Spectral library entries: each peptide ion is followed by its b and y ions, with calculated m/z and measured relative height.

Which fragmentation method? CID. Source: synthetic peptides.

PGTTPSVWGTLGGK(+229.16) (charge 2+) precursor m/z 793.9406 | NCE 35
'761.472': 999 (y6)
'947.551': 886 (y7)
'745.414': 689 (y13^2)
'490.319': 619 (y3)
'1230.704': 338 (y10)
'603.403': 324 (y4)
'704.450': 310 (y5)
'376.276': 211 (y1)
'433.297': 183 (y2)
'640.330': 155 (b7)
'666.380': 155 (y11^2)
'1432.800': 141 (y12)
'1046.620': 127 (y8)
'357.177': 113 (b4)
'826.409': 113 (b8)
'615.856': 98 (y10^2)
'716.904': 70 (y12^2)
'474.279': 56 (y7^2)
'541.262': 56 (b6)
'1133.652': 56 (y9)
'523.813': 42 (y8^2)
'984.479': 42 (b10)
'1097.563': 42 (b11)
'256.129': 28 (b3)
'883.431': 28 (b9)
'1211.605': 14 (b13)
'1331.752': 14 (y11)

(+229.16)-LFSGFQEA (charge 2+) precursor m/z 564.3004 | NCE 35
'909.503': 999 (b6)
'781.445': 599 (b5)
'551.246': 440 (y5)
'490.323': 240 (b2)
'638.278': 240 (y6)
'219.098': 160 (y2)
'634.376': 160 (b4)
'347.156': 120 (y3)
'343.254': 80 (b1)
'494.225': 80 (y4)
'577.355': 80 (b3)
'785.346': 40 (y7)

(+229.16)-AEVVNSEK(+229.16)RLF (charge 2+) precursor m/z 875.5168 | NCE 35
'792.529': 999 (y4)
'736.435': 529 (b9^2)
'958.504': 390 (b7)
'430.250': 310 (b2)
'529.318': 260 (b3)
'1221.715': 250 (y8)
'1122.647': 230 (y7)
'660.896': 220 (y9^2)
'1320.784': 200 (y9)
'628.387': 180 (b4)
'742.430': 160 (b5)
'1008.604': 120 (y6)
'1449.826': 110 (y10)
'829.462': 90 (b6)
'301.207': 80 (b1)
'658.385': 50 (b8^2)
'725.417': 50 (y10^2)
'921.572': 50 (y5)
'611.361': 40 (y8^2)
'1315.762': 40 (b8)
'435.271': 30 (y3)
'561.827': 10 (y7^2)

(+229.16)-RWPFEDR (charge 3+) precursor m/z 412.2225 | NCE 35
'530.774': 999 (b6^2)
'473.261': 450 (b5^2)
'175.119': 220 (y1)
'290.146': 180 (y2)
'386.271': 100 (b1)
'419.188': 100 (y3)
'566.257': 100 (y4)
'663.310': 100 (y5)
'193.639': 60 (b1^2)
'332.158': 60 (y5^2)
'286.679': 50 (b2^2)
'283.632': 10 (y4^2)
'335.205': 10 (b3^2)

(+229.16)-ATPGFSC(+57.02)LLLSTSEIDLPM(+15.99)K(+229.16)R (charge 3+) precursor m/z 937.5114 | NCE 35
'445.278': 999 (y5^2)
'1205.140': 700 (y19^2)
'1921.978': 610 (b16)
'402.255': 285 (b2)
'889.549': 285 (y5)
'1289.713': 285 (b10)
'776.465': 260 (y4)
'1063.544': 260 (b8)
'1176.628': 260 (b9)
'1255.663': 234 (y20^2)
'703.398': 182 (b5)
'532.377': 169 (y2)
'950.460': 169 (b7)
'556.329': 156 (b4)
'1004.576': 143 (y6)
'1318.708': 143 (b20^2)
'1521.814': 117 (y11)
'301.207': 104 (b1)
'559.334': 91 (y7^2)
'790.430': 91 (b6)
'1054.568': 91 (y16^2)
'1117.660': 91 (y7)
'761.411': 78 (y11^2)
'817.953': 78 (y12^2)
'1246.703': 78 (y8)
'1333.735': 78 (y9)
'1693.867': 78 (b14)
'388.736': 65 (y4^2)
'667.371': 65 (y9^2)
'1434.782': 65 (y10)
'874.495': 52 (y13^2)
'1156.613': 52 (y18^2)
'1376.745': 52 (b11)
'679.412': 39 (y3)
'717.895': 39 (y10^2)
'502.792': 26 (y6^2)
'623.855': 26 (y8^2)
'1011.052': 26 (y15^2)
'1477.792': 26 (b12)
'1634.898': 26 (y12)
'1806.951': 13 (b15)

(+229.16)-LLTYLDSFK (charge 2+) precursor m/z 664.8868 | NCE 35
'948.560': 999 (b6)
'720.449': 450 (b4)
'381.213': 390 (y3)
'1035.592': 380 (b7)
'833.533': 250 (b5)
'557.386': 190 (b3)
'496.240': 140 (y4)
'343.254': 130 (b1)
'986.519': 130 (y8)
'456.338': 120 (b2)
'294.181': 110 (y2)
'609.324': 90 (y5)
'1182.661': 90 (b8)
'873.435': 80 (y7)
'772.388': 50 (y6)
'493.763': 40 (y8^2)
'248.624': 10 (y4^2)
'305.166': 10 (y5^2)

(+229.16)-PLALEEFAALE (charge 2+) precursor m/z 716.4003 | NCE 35
'550.287': 999 (y5)
'1171.656': 392 (b9)
'261.145': 107 (y2)
'882.513': 107 (b6)
'1100.619': 107 (b8)
'624.428': 71 (b4)
'679.330': 71 (y6)
'753.471': 71 (b5)
'1029.582': 71 (b7)
'332.182': 36 (y3)

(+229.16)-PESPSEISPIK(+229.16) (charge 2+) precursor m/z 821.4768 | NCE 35
'586.413': 999 (y3)
'456.266': 839 (b2)
'1099.656': 829 (y8)
'673.445': 819 (y4)
'376.276': 709 (y1)
'543.298': 669 (b3)
'856.425': 599 (b6)
'1186.688': 559 (y9)
'1056.541': 549 (b8)
'969.509': 519 (b7)
'786.529': 420 (y5)
'1266.678': 330 (b10)
'727.382': 100 (b5)
'1002.603': 100 (y7)
'915.571': 70 (y6)
'489.360': 60 (y2)
'1315.731': 40 (y10)
'550.332': 30 (y8^2)
'1153.594': 30 (b9)
'458.289': 20 (y6^2)
'640.350': 20 (b4)
'393.768': 10 (y5^2)
'593.848': 10 (y9^2)

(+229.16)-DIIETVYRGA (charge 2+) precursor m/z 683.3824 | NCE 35
'666.357': 999 (y6)
'345.197': 759 (b1)
'908.484': 639 (y8)
'1021.568': 629 (y9)
'700.408': 569 (b4)
'900.524': 529 (b6)
'458.281': 490 (b2)
'571.365': 460 (b3)
'795.400': 450 (y7)
'801.456': 390 (b5)
'1063.587': 280 (b7)
'565.309': 110 (y5)
'466.241': 100 (y4)
'610.348': 60 (b8^2)
'303.178': 50 (y3)
'638.859': 50 (b9^2)
'454.745': 20 (y8^2)
'511.287': 10 (y9^2)

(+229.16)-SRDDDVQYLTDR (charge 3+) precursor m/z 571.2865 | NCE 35
'409.696': 999 (b5^2)
'769.370': 849 (b11^2)
'352.182': 589 (b4^2)
'523.259': 330 (b7^2)
'894.468': 300 (y7)
'661.333': 270 (b9^2)
'604.791': 250 (b8^2)
'667.341': 180 (y5)
'294.669': 160 (b3^2)
'1009.495': 150 (y8)
'504.278': 120 (y4)
'175.119': 100 (y1)
'703.357': 90 (b4)
'795.400': 70 (y6)
'391.194': 60 (y3)
'459.230': 60 (b6^2)
'505.251': 60 (y8^2)
'473.303': 40 (b2)
'711.857': 40 (b10^2)
'818.384': 40 (b5)
'237.155': 30 (b2^2)
'1045.511': 30 (b7)
'1124.522': 30 (y9)
'317.202': 20 (b1)
'334.174': 20 (y5^2)
'588.330': 20 (b3)
'698.329': 20 (y11^2)
'290.146': 10 (y2)
'447.738': 10 (y7^2)
'620.278': 10 (y10^2)
'917.453': 10 (b6)
'1208.574': 10 (b8)

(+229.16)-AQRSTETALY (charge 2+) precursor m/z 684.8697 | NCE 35
'594.333': 999 (b9^2)
'537.791': 829 (b8^2)
'502.272': 190 (b7^2)
'1074.574': 140 (b8)
'451.748': 120 (b6^2)
'585.367': 50 (b3)
'902.489': 40 (b6)
'1187.658': 40 (b9)
'295.165': 30 (y2)
'1003.537': 30 (b7)
'429.266': 20 (b2)
'1068.532': 20 (y9)
'301.207': 10 (b1)
'387.227': 10 (b5^2)
'467.250': 10 (y4)
'596.293': 10 (y5)
'940.473': 10 (y8)

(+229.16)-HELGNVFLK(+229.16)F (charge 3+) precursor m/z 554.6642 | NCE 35
'440.248': 999 (b6^2)
'513.782': 476 (b7^2)
'523.344': 365 (y2)
'390.714': 270 (b5^2)
'783.497': 238 (y4)
'570.324': 206 (b8^2)
'636.428': 190 (y3)
'392.252': 63 (y4^2)
'498.808': 63 (y6^2)
'879.489': 63 (b6)
'527.318': 32 (y7^2)
'748.953': 32 (b9^2)
'780.420': 32 (b5)
'648.382': 16 (y9^2)
'666.377': 16 (b4)

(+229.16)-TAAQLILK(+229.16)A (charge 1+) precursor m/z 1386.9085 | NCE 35
'1297.861': 999 (b8)
'827.519': 430 (b6)
'940.603': 340 (b7)
'714.435': 330 (b5)
'601.351': 200 (b4)
'560.397': 80 (y3)
'673.481': 70 (y4)
'985.661': 60 (y7)
'1056.698': 60 (y8)
'786.565': 50 (y5)
'447.313': 40 (y2)
'473.292': 40 (b3)
'914.624': 40 (y6)
'402.255': 10 (b2)